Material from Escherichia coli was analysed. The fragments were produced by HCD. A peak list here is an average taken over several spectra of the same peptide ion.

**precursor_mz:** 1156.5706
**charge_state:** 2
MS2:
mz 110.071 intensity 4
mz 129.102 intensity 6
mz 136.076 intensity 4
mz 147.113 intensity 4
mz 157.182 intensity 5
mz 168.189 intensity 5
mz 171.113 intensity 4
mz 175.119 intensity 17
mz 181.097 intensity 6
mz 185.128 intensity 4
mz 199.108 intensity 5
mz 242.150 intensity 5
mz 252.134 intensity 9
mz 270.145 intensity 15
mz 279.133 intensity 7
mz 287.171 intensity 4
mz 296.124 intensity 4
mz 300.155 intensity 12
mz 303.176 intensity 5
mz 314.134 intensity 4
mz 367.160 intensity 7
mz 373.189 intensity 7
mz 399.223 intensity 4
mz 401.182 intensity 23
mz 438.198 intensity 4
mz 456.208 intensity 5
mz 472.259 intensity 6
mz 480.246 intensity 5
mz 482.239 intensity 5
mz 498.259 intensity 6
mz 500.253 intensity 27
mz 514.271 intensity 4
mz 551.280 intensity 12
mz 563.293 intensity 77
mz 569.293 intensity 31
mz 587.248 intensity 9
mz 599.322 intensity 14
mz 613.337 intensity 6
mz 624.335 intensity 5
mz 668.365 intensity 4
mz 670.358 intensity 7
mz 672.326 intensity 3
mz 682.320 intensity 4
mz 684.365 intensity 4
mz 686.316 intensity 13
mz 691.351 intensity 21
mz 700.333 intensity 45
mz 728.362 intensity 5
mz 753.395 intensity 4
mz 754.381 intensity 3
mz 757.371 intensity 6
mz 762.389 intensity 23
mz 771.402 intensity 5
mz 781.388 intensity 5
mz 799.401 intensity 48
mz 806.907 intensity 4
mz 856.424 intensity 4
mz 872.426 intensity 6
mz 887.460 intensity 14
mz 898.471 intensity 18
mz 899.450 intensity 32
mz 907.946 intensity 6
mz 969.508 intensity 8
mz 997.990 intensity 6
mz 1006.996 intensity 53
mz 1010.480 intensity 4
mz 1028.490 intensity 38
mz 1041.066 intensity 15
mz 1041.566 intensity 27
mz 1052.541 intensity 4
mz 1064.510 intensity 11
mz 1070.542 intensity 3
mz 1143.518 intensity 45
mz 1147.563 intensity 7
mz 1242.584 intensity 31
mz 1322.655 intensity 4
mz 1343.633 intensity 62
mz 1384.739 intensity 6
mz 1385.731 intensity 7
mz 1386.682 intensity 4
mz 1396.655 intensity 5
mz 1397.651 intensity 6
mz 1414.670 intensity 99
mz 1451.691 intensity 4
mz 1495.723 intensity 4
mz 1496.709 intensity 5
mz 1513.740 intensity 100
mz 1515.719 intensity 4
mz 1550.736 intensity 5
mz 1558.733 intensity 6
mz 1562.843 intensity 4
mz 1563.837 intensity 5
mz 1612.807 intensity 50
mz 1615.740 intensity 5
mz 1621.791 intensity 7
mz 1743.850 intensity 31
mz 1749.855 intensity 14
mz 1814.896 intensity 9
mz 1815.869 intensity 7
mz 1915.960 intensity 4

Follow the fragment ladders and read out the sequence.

The neutral mass is 2311.127 Da for the 2+ precursor at m/z 1156.5706.

Series: y; read from: C-terminus; start: water plus a proton (19.018):
y1 175.119: +156.101 = R
y2 303.176: +128.057 = Q
y4 563.293: +260.117 = a mass that would fit L/I + M(+15.99), or P + Y
y5 691.351: +128.058 = Q
y7 899.450: +208.099 = a mass that would fit A + H
y8 1028.490: +129.040 = E
y9 1143.518: +115.028 = D
y10 1242.584: +99.066 = V
y11 1343.633: +101.049 = T
y12 1414.670: +71.037 = A
y13 1513.740: +99.070 = V
y14 1612.807: +99.067 = V
y15 1743.850: +131.043 = M
y16 1814.896: +71.046 = A
The last y ion falls 497.24 short of MH+, which corresponds to an unassigned stretch

b series, read from the N-terminus, starting from a proton (1.007):
b2 185.128: +184.121 = a mass that would fit A + L/I
b3 300.155: +115.027 = D
b5 498.259: +198.104 = a mass that would fit P + T
b6 569.293: +71.034 = A
b7 700.333: +131.040 = M
b8 799.401: +99.068 = V
b9 898.471: +99.070 = V
b10 969.508: +71.037 = A
b(n) 1621.791: +652.283 = an unassigned stretch
b(n) 1749.855: +128.064 = Q

What the steps support is [gap 184.121]D[gap 198.104]AMVVATVDE[gap 208.099]Q[gap 260.117]QR; they leave the rest open.

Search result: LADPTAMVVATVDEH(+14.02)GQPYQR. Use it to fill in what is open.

LA weighs 184.121, for the gap of 184.121.
PT weighs 198.100, for the gap of 198.104.
H(+14.02)G weighs 208.096, for the gap of 208.099.
PY weighs 260.116, for the gap of 260.117.
Its calculated mass is 2311.127 Da, and the precursor gives 2311.127.

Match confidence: almost certain
Marked peaks:
- y1, 175.119
- y2, 303.176
- y4, 563.293
- y5, 691.351
- y7, 899.450
- y8, 1028.490
- y9, 1143.518
- y10, 1242.584
- y11, 1343.633
- y11(2+), 672.326
- y12, 1414.670
- y13, 1513.740
- y13(2+), 757.371
- y14, 1612.807
- y14(2+), 806.907
- y15, 1743.850
- y15(2+), 872.426
- y16, 1814.896
- y16(2+), 907.946
- y18(2+), 1006.996
- y19(2+), 1064.510
- b2, 185.128
- b3, 300.155
- b5, 498.259
- b6, 569.293
- b7, 700.333
- b8, 799.401
- b9, 898.471
- b10, 969.508
- b16, 1621.791
- b17, 1749.855
- y8-H2O, 1010.480
- y12-H2O, 1396.655
- y12-NH3, 1397.651
- y13-H2O, 1495.723
- y13-NH3, 1496.709
- y18-H2O(2+), 997.990
- b5-H2O, 480.246
- b6-H2O, 551.280
- b7-H2O, 682.320
- b8-H2O, 781.388
- b11-H2O, 1052.541
- a8, 771.402
- precursor-H2O(2+), 1147.563
- int VA, 171.113
- int PT-H2O, 181.097
- int PT, 199.108
- int PTA-H2O, 252.134
- int PTA, 270.145
- int DPT-H2O, 296.124
- int DPT, 314.134
- int PTAM, 401.182
- int PTAMV, 500.253
- int PTAMVV, 599.322
- immonium H, 110.071
- immonium Y, 136.076